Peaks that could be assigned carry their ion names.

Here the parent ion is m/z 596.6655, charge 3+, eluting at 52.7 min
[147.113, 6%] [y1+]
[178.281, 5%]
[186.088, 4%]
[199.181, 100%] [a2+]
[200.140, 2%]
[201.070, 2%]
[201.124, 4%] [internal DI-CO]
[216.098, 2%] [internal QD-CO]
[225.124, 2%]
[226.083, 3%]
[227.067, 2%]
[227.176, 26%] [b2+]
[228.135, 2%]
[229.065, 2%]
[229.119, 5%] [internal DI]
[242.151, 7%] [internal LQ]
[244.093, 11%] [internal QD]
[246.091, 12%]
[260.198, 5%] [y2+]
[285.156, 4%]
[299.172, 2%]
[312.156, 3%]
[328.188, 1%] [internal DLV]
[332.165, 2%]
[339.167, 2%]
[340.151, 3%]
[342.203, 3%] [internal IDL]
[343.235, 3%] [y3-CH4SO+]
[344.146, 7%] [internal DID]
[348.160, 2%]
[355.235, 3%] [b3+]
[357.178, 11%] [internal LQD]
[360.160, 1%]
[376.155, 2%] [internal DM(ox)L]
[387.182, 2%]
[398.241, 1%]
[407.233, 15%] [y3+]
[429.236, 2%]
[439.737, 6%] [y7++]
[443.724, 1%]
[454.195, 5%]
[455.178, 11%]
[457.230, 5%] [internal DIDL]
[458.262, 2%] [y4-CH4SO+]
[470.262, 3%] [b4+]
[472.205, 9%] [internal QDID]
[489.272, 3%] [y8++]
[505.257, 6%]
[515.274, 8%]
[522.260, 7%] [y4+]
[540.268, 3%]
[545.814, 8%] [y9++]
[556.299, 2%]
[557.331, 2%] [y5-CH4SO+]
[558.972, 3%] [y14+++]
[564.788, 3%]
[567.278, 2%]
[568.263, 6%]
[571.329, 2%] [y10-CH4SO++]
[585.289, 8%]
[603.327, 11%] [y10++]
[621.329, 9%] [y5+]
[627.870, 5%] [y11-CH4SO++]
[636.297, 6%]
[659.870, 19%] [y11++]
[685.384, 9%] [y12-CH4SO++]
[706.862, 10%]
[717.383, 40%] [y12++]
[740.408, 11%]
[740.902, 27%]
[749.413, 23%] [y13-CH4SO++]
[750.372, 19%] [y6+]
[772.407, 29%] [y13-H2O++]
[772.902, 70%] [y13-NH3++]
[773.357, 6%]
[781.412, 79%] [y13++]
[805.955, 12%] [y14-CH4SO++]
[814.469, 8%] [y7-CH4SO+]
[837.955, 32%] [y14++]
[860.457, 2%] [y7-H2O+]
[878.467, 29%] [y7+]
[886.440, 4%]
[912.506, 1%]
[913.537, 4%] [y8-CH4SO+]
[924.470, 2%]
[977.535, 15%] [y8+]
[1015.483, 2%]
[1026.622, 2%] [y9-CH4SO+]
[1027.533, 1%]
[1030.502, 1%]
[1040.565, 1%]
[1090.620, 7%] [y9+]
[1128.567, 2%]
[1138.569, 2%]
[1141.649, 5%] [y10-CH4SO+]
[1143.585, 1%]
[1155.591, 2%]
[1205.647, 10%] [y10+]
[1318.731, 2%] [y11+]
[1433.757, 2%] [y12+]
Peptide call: LLQDIDLVKEVDM(ox)LK
Estimated confidence: confident
Elemental formula: C79H138N18O26S | Monoisotopic mass: 1786.9750 Da | Error: -0.2 ppm | Intensity explained: 78% | Bonds covered: 14 of 14 | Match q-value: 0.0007 | Order not shown by the fragments: none

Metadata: Protein digestion was performed with trypsin. Data acquired on Orbitrap Fusion Lumos.